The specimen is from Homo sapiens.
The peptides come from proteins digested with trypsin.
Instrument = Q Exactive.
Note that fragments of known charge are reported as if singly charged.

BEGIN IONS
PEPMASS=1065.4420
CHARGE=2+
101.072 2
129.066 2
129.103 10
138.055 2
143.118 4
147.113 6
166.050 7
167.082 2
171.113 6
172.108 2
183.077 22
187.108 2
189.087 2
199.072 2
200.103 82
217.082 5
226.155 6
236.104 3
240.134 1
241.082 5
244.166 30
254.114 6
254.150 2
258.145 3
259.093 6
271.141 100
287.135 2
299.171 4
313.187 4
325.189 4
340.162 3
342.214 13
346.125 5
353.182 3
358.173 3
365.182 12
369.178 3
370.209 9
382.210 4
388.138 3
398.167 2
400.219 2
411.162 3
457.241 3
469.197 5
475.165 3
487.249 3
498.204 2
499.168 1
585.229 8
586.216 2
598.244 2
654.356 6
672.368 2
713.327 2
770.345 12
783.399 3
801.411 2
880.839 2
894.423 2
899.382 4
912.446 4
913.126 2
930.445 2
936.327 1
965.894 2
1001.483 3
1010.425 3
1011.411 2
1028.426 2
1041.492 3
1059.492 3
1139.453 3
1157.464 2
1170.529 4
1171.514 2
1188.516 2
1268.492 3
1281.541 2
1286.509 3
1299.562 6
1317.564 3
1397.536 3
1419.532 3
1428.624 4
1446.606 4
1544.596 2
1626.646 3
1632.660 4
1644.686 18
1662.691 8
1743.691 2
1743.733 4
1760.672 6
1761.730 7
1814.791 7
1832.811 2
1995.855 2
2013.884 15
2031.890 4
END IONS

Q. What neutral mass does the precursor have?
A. The calculation (m/z − 1.00728) × 2 returns 2128.869 Da.

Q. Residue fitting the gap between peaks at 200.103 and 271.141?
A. With a residue mass of 71.037, alanine (A) matches the gap of 71.038.

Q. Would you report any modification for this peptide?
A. Yes, as follows: phosphorylation on S17.

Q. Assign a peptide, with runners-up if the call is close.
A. AQAVSEEEEEEEGKSSS(+79.97)PK
Certainty: 0.95

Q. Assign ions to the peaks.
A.
ion	m/z
imm Q	101.07
y1-H2O	129.10
int AV-CO	143.12
y1	147.11
int AV	171.11
a2	172.11
b2-NH3	183.08
int VS	187.11
int SE-CO	189.09
int SE-H2O	199.07
b2	200.10
int SE	217.08
y2-H2O	226.16
int AVS-H2O	240.13
int EE-H2O	241.08
y2	244.17
b3-NH3	254.11
int AVS	258.15
int EE	259.09
b3	271.14
int QAV	299.17
y3-H3PO4	313.19
a4	342.21
int SEE	346.13
b4-NH3	353.18
b4	370.21
int EEE	388.14
y4-H3PO4	400.22
y3	411.16
b5	457.24
int SEEE	475.17
y5-H3PO4	487.25
y5	585.23
y7-H3PO4	672.37
y6	713.33
y7	770.35
y8-H3PO4	801.41
y15 2+	880.84
y8	899.38
y9-H3PO4	930.45
y17 2+	965.89
y9-H2O	1010.43
y9-NH3	1011.41
y9	1028.43
y10-H3PO4	1059.49
y10-H2O	1139.45
y10	1157.46
y11-H2O	1268.49
y11	1286.51
y12-H3PO4	1317.56
y12-H2O	1397.54
y13-H3PO4	1446.61
y13	1544.60
y15-H3PO4	1662.69
y15	1760.67
y17-H3PO4	1832.81

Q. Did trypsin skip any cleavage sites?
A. 1 altogether: after K14.

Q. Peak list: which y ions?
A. y1, y2, y3, y5, y6, y7, y8, y9, y10, y11, y13, y15 and y17.

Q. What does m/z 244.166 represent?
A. m/z 244.166 = y2; the last 2 residues (PK), charge 1+.

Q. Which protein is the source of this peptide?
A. ATP-dependent RNA helicase DDX24 (DDX24, Q9GZR7), residues 78 to 96.